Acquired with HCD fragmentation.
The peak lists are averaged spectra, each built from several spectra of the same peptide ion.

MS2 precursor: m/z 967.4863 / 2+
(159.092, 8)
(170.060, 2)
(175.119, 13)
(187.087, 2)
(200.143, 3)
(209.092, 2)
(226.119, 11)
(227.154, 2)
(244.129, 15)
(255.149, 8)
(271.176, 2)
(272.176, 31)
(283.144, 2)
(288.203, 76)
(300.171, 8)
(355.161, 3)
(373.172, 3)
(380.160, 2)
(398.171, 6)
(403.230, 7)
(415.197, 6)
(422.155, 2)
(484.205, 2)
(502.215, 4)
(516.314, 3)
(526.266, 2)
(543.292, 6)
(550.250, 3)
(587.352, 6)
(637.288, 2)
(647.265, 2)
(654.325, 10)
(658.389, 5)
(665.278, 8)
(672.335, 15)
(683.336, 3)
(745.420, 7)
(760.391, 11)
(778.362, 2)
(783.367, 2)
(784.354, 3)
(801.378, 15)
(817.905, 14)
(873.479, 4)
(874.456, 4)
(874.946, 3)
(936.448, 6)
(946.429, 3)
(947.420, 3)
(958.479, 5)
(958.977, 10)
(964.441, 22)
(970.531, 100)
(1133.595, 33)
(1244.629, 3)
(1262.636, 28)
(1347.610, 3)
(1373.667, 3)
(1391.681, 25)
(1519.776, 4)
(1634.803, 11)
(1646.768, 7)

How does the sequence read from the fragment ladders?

With m/z 967.4863 and charge 2+, the precursor has a neutral mass of 1932.958 Da.

y series, C-terminal end first, starting from the mass of water plus a proton (19.018):
y1 175.119: +156.101 = R
y2 288.203: +113.084 = L/I
y3 403.230: +115.027 = D
y4 516.314: +113.084 = L/I
y5 587.352: +71.038 = A
y6 658.389: +71.037 = A
y7 745.420: +87.031 = S
y8 873.479: +128.059 = Q
y9 970.531: +97.052 = P
y10 1133.595: +163.064 = Y
y11 1262.636: +129.041 = E
y12 1391.681: +129.045 = E
y13 1519.776: +128.095 = K
y14 1634.803: +115.027 = D
Remainder from the last y ion to MH+: 299.16 = a gap, perhaps L/I + W

The b-ion series, read from the N-terminus, with a start of 1.007 (one proton):
b2 300.171: +299.164 = a gap, perhaps L/I + W
b3 415.197: +115.026 = D
b4 543.292: +128.095 = K
b5 672.335: +129.043 = E
b6 801.378: +129.043 = E
b7 964.441: +163.063 = Y
b 1347.610: +383.169 = an unassigned stretch
b 1646.768: +299.158 = a gap, perhaps L/I + W
Remainder from the last b ion to MH+ minus water: 269.19 = a gap, perhaps L/I + R

Putting the steps together: <299.164>DKEEYPQSAALDLR. This is not a full sequence. Each L may be isoleucine.

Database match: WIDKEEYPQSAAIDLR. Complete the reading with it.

299.164: WI, 299.163 by calculation
Total: 1932.958 Da calculated, 1932.958 Da from the precursor.

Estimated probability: 0.99
Ions assigned: 159.092 immonium W, 175.119 y1, 226.119 internal PQ, 244.129 internal DK, 271.176 y2-NH3, 272.176 a2, 288.203 y2, 300.171 b2, 355.161 internal DKE-H2O, 373.172 internal DKE, 403.230 y3, 415.197 b3, 422.155 internal EEY, 502.215 internal DKEE, 516.314 y4, 526.266 b4-NH3, 543.292 b4, 550.250 internal KEEY, 587.352 y5, 654.325 b5-H2O, 658.389 y6, 672.335 b5, 745.420 y7, 760.391 y13(2+), 783.367 b6-H2O, 784.354 b6-NH3, 801.378 b6, 817.905 y14(2+), 873.479 y8, 936.448 a7, 946.429 b7-H2O, 947.420 b7-NH3, 958.479 prec-H2O(2+), 958.977 prec-NH3(2+), 964.441 b7, 970.531 y9, 1133.595 y10, 1244.629 y11-H2O, 1262.636 y11, 1347.610 b11, 1373.667 y12-H2O, 1391.681 y12, 1519.776 y13, 1634.803 y14, 1646.768 b14